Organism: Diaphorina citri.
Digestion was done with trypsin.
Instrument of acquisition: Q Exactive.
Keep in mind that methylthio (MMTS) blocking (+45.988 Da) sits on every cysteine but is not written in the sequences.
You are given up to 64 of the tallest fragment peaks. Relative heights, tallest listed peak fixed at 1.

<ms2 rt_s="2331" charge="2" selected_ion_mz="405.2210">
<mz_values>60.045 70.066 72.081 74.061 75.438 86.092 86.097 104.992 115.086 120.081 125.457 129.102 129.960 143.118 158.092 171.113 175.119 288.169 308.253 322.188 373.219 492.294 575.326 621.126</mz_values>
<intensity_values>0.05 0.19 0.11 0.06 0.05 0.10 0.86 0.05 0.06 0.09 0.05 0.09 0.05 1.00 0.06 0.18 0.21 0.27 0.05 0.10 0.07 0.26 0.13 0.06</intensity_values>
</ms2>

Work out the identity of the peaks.
y1 at 175.12; y2 at 322.19; y4 at 492.29; b2 at 171.11; y1-NH3 at 158.09; y5-CH4SO at 575.33; a2 at 143.12; prec-CH4SO(2+) at 373.22; imm(L/I) at 86.10; imm(F) at 120.08

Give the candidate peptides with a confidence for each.
GLM[Oxidation]GLFR (almost certain)

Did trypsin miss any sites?
No site was missed.

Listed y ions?
y1, y2 and y4.